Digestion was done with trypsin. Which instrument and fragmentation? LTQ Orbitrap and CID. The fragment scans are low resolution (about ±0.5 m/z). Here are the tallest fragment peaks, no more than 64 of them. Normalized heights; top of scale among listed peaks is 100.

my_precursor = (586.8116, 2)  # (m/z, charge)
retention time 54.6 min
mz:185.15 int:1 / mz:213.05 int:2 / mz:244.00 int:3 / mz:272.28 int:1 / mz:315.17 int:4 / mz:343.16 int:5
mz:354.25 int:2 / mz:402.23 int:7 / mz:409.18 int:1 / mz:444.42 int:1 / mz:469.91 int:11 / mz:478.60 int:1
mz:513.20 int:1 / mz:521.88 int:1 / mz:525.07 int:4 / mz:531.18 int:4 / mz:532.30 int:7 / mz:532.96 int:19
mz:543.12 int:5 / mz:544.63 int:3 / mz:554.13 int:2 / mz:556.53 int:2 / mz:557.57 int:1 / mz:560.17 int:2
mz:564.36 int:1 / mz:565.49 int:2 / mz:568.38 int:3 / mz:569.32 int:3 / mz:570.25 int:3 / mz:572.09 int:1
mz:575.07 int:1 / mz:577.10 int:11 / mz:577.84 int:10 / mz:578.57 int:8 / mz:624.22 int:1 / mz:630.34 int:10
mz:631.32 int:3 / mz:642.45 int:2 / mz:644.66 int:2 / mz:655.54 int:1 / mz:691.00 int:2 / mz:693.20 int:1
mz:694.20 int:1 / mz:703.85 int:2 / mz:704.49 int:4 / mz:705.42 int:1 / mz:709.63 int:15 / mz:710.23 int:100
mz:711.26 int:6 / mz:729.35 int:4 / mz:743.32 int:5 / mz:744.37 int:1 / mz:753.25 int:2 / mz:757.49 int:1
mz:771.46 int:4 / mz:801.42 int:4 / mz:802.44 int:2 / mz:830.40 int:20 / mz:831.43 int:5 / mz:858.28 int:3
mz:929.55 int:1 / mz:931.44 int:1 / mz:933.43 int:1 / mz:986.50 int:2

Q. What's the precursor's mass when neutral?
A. Mass (neutral) 1171.609 Da, computed as (m/z − 1.00728) × 2.

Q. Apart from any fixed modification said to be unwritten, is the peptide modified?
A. No, none.

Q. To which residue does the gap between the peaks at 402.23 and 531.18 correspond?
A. The residue matching the gap of 128.95 is glutamate (E), residue mass 129.04.

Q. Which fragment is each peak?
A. y4 402.23, y5 +E 531.18, y6 +V 630.34, y7 +V 729.35, y8 +T 830.40, y10 +GV 986.50, b3 +DAG 244.00, b4 +V 343.16, b6 +TV 543.12, b8 +VE 771.46, b9 +S 858.28, a8 743.32, prec-H2O^2+ 577.84, y6 M+1 631.32, y8 M+1 831.43

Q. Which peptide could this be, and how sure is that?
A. DAGVTVVESPAK (confidence 99%)